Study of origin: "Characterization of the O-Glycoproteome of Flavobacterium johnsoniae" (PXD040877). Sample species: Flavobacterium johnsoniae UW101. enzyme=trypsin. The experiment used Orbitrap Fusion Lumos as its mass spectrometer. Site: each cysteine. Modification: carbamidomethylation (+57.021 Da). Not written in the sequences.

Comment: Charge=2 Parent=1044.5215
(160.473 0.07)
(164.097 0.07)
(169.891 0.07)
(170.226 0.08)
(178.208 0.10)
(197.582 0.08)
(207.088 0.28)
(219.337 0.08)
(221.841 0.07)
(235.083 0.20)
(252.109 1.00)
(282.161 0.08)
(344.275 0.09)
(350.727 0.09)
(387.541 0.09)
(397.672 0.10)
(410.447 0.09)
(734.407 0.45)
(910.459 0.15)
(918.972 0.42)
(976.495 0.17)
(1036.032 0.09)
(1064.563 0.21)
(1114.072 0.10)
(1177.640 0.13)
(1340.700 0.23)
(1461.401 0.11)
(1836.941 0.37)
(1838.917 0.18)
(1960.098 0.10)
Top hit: HNPGENVYISKDHTLHAR
Certainty: fairly confident, 90%
Other contenders: nothing close
Mods: none
Elemental formula: C90H138N30O28
Monoisotopic mass: 2087.0297 Da
Explained intensity: 59%
Cleavages seen: 5 of 17
Measured neutral mass: 2087.028 Da
Order taken from the database: H1-N2, P3-V7, S10-D12, H13-R18
Peak labels:
mz,ion
734.407,y6
1064.563,y9
1177.640,y10
1340.700,y11
1836.941,y16
918.972,y16 2+
252.109,b2
910.459,y16-NH3 2+
235.083,b2-NH3